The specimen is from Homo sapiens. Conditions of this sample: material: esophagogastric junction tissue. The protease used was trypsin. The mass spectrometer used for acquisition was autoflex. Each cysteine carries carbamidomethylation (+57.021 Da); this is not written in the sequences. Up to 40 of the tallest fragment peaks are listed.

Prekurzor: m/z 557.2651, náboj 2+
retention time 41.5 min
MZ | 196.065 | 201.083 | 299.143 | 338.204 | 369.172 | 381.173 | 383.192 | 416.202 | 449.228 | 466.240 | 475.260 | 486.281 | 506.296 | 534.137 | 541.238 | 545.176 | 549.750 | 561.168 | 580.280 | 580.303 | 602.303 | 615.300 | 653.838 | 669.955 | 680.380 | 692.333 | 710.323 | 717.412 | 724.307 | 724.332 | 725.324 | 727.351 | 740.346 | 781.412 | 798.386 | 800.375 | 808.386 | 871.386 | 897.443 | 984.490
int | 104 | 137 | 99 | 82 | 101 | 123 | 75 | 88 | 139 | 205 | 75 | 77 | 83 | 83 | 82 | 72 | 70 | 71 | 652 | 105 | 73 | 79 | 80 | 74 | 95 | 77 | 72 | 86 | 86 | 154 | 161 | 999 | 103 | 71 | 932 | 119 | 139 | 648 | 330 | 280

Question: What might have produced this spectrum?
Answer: ESVAFNFGSR
Confidence in the match: 0.99

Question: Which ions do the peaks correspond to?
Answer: [(369.172, "b4-H2O"), (449.228, "y8 2+"), (466.240, "y4"), (580.280, "y5"), (710.323, "y6-NH3"), (727.351, "y6"), (798.386, "y7"), (897.443, "y8"), (984.490, "y9")]

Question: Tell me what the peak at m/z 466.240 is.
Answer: That's y4 at m/z 466.240, in other words the last 4 residues (FGSR), charge 1+.